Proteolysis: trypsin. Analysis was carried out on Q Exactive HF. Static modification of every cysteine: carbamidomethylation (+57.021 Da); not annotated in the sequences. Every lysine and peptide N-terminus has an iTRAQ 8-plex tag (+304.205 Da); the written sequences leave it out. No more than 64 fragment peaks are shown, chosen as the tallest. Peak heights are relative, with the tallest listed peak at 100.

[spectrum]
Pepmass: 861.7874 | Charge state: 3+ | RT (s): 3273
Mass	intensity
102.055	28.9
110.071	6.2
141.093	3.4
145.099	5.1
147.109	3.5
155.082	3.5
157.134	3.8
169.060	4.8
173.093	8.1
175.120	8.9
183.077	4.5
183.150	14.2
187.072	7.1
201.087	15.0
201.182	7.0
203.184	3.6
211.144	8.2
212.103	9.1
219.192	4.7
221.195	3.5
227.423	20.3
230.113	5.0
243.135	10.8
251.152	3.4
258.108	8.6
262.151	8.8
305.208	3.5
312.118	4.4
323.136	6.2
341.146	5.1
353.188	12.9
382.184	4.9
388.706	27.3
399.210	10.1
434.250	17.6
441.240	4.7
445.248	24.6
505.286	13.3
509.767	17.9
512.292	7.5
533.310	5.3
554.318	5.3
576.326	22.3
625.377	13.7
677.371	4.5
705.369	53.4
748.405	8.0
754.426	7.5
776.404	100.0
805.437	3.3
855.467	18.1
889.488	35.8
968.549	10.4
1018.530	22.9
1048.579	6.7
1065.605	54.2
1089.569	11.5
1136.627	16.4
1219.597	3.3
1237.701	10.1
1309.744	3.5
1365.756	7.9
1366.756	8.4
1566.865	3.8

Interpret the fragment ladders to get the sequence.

Neutral precursor mass: 2582.340 Da, from m/z 861.7874 at charge 3+.

y series, read from the C-terminus, starting from water plus a proton (19.018):
y1 175.120: +156.102 = R
y2 262.151: +87.031 = S
y3 399.210: +137.059 = H
y4 512.292: +113.082 = L/I
y5 625.377: +113.085 = L/I
y6 754.426: +129.049 = E
y7 855.467: +101.041 = T
y8 968.549: +113.082 = L/I
y9 1065.605: +97.056 = P
y10 1136.627: +71.022 = A
What remains between the final y ion and the whole peptide (MH+)? 1446.72 = a gap, left open

b series, read from the N-terminus, beginning at a proton (1.007):
b1 434.250: +433.243 = E with the terminal +304.21
b2 505.286: +71.036 = A
b3 576.326: +71.040 = A
b4 705.369: +129.043 = E
b5 776.404: +71.035 = A
b6 889.488: +113.084 = L/I
b7 1018.530: +129.042 = E
b8 1089.569: +71.039 = A

Joining the ladders at b 1089.569 and y 1136.627: 358.16 = a gap, left open

So far the sequence reads EAAEALEA[358.16 Da]APLTELLHSR, with masses in place of the unread parts. Mass does not tell L from I, so L stands for either.

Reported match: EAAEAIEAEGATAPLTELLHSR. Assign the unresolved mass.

Gap 358.16 -> EGAT (358.149)
The whole peptide comes to 2582.349 Da, against 2582.340 measured.

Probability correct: 99%
Identified fragments: 102.055 (immonium E), 110.071 (immonium H), 155.082 (internal AT-H2O), 169.060 (internal EG-H2O), 173.093 (internal AT), 175.120 (y1), 183.077 (internal AE-H2O), 183.150 (internal PL-CO), 187.072 (internal EG), 201.087 (internal AE), 211.144 (internal PL), 212.103 (internal GAT-H2O), 230.113 (internal GAT), 243.135 (internal IE), 251.152 (internal LH), 258.108 (internal AEG), 262.151 (y2), 382.184 (y3-NH3), 399.210 (y3), 434.250 (b1), 505.286 (b2), 512.292 (y4), 533.310 (y9²⁺), 554.318 (internal PLTEL), 576.326 (b3), 625.377 (y5), 677.371 (a4), 705.369 (b4), 754.426 (y6), 776.404 (b5), 855.467 (y7), 889.488 (b6), 968.549 (y8), 1018.530 (b7), 1048.579 (y9-NH3), 1065.605 (y9), 1089.569 (b8), 1136.627 (y10), 1237.701 (y11), 1365.756 (y13), 1366.756 (y13 M+1)